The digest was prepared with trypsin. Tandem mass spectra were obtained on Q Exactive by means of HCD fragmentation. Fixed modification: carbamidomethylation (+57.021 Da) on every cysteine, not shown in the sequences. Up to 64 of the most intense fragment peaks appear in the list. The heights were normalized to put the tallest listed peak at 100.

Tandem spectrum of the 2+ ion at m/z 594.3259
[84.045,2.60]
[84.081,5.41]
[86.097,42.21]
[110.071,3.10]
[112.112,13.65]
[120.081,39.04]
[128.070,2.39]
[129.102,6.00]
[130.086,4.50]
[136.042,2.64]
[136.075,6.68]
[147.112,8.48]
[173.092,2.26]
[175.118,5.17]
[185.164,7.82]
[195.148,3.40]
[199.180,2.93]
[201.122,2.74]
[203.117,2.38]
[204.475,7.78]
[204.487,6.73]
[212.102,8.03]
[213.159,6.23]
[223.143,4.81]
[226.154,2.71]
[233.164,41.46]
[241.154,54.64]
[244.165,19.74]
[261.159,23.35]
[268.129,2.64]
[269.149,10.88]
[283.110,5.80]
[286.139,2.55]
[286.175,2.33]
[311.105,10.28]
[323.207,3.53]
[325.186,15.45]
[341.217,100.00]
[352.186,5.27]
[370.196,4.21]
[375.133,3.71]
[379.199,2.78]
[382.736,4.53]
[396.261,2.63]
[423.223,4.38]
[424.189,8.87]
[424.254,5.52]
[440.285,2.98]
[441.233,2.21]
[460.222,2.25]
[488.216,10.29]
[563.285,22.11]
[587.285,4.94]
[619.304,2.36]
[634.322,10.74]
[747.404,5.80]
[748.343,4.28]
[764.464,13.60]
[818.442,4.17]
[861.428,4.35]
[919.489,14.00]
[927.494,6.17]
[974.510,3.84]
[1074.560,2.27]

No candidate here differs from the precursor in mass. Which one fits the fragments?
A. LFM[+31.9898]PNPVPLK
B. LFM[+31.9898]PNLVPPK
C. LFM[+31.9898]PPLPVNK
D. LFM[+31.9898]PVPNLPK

Choose B, LFM[+31.9898]PNLVPPK.

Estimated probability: 90%
Fragment assignments: immonium K-NH3 84.081; immonium L/I 86.097; immonium F 120.081; y1-H2O 129.102; y1-NH3 130.086; y1 147.112; internal LV-CO 185.164; internal PN 212.102; internal LV 213.159; y2-H2O 226.154; a2 233.164; y2 244.165; b2 261.159; internal FM[+31.9898]-CO 283.110; internal FM[+31.9898] 311.105; y3-H2O 323.207; internal PNL 325.186; y3 341.217; internal M[+31.9898]PN 375.133; y7++ 382.736; b3 424.189; internal PNLV 424.254; y4 440.285; internal M[+31.9898]PNL 488.216; y7 764.464; y8 927.494; y9 1074.560